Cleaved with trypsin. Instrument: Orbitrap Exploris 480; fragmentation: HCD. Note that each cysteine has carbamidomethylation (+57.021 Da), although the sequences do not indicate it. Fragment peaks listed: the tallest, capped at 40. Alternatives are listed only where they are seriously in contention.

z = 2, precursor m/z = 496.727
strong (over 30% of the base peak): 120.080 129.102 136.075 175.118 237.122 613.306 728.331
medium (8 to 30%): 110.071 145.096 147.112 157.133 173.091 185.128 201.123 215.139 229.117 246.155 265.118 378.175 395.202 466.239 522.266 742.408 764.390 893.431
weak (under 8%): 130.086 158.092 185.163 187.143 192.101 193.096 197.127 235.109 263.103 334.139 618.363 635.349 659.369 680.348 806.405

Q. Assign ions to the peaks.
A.
immonium F 120.080
immonium Y 136.075
y1-NH3 158.092
y1 175.118
a2 237.122
internal-DF 263.103
b2 265.118
internal-DFA 334.139
y3-NH3 378.175
y3 395.202
y4 466.239
y5 613.306
y6 728.331

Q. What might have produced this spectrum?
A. TYDFAYGR
P(correct): 0.99

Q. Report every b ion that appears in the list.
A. b2.